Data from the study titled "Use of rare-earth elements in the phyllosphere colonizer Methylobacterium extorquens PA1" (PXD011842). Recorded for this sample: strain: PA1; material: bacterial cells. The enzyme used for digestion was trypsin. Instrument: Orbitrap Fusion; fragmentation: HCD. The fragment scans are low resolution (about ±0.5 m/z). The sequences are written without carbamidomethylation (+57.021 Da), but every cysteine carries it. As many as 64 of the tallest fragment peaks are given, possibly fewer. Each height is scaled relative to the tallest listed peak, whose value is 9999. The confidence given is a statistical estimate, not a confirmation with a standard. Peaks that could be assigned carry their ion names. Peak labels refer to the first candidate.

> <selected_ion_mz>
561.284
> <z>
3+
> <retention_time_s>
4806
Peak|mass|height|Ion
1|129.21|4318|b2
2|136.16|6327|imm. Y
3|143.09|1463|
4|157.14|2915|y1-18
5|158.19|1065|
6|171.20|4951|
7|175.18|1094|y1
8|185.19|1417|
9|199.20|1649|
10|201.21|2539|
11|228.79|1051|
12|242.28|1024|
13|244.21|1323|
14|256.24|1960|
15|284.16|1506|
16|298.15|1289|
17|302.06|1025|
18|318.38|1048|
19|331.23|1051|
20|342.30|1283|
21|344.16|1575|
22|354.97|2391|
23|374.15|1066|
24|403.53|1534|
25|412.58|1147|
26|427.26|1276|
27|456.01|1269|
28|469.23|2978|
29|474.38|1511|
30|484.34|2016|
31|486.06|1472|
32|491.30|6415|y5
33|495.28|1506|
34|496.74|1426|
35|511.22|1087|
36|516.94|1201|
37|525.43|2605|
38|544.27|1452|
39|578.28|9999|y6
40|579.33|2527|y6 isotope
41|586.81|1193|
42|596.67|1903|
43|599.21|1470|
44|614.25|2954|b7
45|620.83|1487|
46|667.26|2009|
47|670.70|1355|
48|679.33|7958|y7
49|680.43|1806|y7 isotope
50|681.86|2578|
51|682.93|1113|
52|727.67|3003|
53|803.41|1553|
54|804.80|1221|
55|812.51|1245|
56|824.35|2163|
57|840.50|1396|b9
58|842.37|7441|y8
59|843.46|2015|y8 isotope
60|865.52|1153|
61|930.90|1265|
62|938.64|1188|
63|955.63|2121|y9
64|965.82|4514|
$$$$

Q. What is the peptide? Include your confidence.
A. GADDLAAILYTSGTTGR
Confidence: secure

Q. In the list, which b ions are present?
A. b2, b7 and b9.